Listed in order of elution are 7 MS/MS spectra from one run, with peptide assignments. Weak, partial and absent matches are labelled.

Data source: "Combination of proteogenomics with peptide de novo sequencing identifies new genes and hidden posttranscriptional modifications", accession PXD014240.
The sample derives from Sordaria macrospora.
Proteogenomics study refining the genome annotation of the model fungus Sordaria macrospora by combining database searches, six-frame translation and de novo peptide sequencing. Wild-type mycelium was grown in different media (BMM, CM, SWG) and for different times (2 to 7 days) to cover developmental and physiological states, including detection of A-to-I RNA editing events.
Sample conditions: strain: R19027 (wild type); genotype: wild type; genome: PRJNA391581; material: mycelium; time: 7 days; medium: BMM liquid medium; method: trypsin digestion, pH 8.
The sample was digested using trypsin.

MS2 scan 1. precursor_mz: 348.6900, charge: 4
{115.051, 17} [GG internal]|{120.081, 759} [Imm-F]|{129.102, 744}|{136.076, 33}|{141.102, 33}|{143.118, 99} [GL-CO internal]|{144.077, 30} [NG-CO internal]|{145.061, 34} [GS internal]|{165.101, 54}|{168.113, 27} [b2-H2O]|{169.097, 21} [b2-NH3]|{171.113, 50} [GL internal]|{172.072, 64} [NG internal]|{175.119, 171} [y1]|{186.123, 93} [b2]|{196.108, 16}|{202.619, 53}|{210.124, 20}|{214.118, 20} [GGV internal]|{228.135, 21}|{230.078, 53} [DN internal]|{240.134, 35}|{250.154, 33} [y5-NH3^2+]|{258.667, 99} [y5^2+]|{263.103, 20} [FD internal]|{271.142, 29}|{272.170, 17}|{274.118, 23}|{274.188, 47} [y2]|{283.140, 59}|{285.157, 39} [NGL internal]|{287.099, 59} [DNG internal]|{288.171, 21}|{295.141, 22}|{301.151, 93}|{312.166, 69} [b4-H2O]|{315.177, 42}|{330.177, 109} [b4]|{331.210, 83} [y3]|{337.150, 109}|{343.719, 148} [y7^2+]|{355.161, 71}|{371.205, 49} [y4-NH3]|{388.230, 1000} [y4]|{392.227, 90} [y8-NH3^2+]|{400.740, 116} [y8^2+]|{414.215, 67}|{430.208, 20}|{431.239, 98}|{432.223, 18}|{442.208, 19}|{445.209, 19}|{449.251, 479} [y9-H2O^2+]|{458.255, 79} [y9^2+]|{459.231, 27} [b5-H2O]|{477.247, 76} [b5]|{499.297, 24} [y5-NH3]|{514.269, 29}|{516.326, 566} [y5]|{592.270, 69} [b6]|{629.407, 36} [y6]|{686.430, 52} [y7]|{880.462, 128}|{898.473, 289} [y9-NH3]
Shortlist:
* GKGSFDNGLKGGVR, 98%
Explained intensity: 73%

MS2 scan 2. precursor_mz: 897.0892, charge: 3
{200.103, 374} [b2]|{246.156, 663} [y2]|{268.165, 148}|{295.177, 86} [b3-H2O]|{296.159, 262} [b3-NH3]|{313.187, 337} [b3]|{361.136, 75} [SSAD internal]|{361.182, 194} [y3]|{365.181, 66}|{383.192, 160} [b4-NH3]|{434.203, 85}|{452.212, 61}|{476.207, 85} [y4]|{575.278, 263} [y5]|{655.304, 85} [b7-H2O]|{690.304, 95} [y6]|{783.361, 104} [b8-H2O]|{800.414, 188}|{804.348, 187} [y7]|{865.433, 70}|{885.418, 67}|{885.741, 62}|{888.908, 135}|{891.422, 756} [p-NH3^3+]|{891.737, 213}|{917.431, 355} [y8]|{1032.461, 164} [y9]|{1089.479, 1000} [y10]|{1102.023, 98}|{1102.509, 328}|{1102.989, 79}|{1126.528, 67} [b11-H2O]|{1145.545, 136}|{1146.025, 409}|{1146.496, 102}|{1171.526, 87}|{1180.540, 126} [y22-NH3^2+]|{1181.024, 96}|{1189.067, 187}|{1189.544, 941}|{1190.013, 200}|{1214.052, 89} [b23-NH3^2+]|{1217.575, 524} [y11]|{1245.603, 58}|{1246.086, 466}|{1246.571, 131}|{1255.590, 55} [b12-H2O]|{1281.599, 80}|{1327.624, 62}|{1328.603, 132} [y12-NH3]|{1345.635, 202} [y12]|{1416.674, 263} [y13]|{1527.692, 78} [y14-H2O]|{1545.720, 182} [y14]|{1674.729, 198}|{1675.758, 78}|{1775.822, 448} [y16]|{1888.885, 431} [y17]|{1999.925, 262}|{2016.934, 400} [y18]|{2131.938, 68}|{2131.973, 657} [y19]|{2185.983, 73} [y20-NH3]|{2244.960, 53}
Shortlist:
* QAISSADQLTEEAQKGDLNDVDDAR, 99%
Explained intensity: 63%

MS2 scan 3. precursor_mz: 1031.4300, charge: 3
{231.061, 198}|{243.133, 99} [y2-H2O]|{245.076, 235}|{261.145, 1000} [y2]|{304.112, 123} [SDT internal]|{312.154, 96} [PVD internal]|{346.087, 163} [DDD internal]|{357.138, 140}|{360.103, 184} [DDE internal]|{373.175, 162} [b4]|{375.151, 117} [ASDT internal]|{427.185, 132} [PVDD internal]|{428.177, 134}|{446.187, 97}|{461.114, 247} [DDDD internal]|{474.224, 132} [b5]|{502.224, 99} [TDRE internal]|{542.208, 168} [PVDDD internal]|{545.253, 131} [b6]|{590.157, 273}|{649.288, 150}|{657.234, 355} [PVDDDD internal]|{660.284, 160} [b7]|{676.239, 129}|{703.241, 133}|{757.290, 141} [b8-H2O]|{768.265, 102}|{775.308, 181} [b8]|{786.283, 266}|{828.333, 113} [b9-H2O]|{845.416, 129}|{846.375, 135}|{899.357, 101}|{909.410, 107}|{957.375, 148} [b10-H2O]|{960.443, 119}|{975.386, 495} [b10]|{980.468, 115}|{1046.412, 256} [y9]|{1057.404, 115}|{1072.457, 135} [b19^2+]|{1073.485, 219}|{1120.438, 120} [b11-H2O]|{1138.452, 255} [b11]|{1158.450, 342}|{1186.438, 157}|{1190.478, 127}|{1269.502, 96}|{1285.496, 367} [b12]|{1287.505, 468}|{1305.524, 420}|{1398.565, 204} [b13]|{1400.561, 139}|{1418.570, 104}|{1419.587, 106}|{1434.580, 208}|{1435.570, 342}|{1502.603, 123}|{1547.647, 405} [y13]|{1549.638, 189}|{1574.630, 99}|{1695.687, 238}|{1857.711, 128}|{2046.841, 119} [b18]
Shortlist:
* VASDTADDAEYM(ox)IFTDREPVDDDDELE, 99%
Explained intensity: 50%

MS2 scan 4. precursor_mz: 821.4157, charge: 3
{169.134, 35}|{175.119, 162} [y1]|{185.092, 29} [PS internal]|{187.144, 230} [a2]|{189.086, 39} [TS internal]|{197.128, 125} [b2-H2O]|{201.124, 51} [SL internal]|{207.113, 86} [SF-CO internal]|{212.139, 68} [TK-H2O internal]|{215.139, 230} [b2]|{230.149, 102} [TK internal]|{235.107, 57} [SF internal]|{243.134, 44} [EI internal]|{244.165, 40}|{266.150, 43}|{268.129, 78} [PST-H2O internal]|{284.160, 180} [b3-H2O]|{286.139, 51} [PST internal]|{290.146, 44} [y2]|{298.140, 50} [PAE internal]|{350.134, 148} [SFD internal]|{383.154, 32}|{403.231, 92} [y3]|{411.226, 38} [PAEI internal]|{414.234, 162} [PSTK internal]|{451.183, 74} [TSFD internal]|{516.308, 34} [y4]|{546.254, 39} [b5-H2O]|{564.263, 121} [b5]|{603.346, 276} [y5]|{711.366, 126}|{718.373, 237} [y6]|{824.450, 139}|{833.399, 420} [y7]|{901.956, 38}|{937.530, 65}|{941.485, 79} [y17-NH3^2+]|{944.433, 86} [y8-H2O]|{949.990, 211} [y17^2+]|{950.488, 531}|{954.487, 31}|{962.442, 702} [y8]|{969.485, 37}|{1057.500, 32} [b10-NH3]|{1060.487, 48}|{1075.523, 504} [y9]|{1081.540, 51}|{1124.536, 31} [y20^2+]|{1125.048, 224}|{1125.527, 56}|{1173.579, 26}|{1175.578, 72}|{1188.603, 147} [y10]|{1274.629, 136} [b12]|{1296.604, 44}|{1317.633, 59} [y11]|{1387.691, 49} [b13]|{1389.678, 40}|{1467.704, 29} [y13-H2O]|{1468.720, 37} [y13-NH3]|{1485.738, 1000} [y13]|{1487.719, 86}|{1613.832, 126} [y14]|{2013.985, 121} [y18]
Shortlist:
* LTSFDPSTKPAEILEDDSLLDR, 99%
Explained intensity: 79%

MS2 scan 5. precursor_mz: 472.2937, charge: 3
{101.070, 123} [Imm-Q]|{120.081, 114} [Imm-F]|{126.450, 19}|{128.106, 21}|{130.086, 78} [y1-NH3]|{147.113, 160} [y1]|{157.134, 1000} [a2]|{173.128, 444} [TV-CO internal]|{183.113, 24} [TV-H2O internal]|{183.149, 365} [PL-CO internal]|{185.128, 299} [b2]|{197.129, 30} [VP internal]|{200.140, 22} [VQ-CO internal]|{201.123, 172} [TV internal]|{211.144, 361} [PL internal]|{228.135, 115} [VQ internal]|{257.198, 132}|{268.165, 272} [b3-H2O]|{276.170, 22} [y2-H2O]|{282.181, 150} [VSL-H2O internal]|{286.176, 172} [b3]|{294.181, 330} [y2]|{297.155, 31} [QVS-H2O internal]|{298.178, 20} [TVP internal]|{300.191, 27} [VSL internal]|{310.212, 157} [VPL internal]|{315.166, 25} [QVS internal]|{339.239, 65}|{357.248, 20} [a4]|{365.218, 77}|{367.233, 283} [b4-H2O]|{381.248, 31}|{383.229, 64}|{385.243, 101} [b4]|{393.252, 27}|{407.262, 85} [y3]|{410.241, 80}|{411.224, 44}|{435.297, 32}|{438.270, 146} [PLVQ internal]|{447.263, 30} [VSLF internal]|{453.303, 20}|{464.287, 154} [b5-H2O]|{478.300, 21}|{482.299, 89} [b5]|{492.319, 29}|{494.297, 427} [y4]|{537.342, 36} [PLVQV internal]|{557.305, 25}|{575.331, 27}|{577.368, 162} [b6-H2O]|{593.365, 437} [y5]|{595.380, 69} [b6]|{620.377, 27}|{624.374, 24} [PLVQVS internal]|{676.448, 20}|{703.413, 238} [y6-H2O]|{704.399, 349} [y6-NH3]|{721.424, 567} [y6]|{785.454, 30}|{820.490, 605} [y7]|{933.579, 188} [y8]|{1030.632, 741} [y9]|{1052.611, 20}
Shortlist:
* AITVPLVQVSLFK, 99%
Explained intensity: 92%

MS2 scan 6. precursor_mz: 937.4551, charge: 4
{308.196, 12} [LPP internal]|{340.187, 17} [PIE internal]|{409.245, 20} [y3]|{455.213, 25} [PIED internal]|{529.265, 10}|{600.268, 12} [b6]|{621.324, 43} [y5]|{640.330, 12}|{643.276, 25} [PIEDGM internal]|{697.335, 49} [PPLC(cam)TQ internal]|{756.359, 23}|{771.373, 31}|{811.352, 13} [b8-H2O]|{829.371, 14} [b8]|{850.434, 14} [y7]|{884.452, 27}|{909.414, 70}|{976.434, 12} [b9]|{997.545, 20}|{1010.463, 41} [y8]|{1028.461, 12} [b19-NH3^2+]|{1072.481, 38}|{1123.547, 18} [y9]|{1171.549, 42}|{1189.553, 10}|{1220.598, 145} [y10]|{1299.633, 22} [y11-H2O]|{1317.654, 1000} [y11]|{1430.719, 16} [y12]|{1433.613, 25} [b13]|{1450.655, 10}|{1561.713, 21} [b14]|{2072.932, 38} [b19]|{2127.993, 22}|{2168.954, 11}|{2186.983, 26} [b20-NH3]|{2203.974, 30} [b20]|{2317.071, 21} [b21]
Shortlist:
* GEGLDQTQFENDVKPIEDGMLLPPLC(cam)TQPDYVK, 90%
Explained intensity: 84%

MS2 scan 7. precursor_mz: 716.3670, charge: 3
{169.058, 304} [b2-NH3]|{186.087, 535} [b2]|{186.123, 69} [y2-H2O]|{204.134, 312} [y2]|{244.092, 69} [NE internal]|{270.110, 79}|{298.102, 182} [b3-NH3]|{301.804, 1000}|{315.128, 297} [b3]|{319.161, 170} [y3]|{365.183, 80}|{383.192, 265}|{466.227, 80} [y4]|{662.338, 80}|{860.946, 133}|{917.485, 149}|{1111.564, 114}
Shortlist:
* ANELLDIMHATLVM(ox)LFDGK, 50%
* ANELLDIM(ox)HATLVMLFDGK, 40%